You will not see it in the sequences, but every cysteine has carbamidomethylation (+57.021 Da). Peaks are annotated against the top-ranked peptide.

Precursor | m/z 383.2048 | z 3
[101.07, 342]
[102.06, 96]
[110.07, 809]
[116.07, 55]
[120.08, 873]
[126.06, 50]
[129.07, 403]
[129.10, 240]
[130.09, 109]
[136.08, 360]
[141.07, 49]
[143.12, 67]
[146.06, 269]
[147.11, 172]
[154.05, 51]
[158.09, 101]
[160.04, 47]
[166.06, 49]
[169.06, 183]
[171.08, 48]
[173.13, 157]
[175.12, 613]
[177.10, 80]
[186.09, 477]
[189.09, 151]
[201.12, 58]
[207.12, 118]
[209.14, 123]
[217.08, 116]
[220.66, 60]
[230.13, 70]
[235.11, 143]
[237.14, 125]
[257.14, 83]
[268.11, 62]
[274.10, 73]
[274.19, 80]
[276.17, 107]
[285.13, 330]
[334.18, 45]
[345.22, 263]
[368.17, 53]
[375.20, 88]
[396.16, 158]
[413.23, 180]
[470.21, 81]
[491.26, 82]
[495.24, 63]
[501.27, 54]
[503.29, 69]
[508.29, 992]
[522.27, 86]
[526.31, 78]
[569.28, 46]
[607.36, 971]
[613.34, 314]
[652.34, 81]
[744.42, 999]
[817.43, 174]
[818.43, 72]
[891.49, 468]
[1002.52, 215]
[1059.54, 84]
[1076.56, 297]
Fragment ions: 101.07 a2 | 110.07 imm H | 120.08 imm F | 129.07 b2 | 136.08 imm Y | 158.09 y1-NH3 | 175.12 y1 | 186.09 internal GQ | 207.12 internal YA-CO | 209.14 internal HV-CO | 235.11 internal YA | 237.14 internal HV | 274.19 y2 | 285.13 internal FH | 334.18 internal VYA | 345.22 y3 | 470.21 internal GQFH | 491.26 y4-NH3 | 508.29 y4 | 607.36 y5 | 744.42 y6 | 891.49 y7 | 1002.52 y8-NH3 | 1059.54 y9-NH3 | 1076.56 y9
Peptide matches:
#1 AGQFHVYAVR - near certain, 99%
Monoisotopic mass: 1146.5934 Da
Error: -0.7 ppm
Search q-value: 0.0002
Observed mass: 1146.593 Da
Order not shown by the fragments: none

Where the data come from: Cleavage enzyme: trypsin. Measurements were performed with Orbitrap Fusion as the instrument. Peaks come from MaxQuant's processed lists, in which most multiply charged fragments are given as 1+.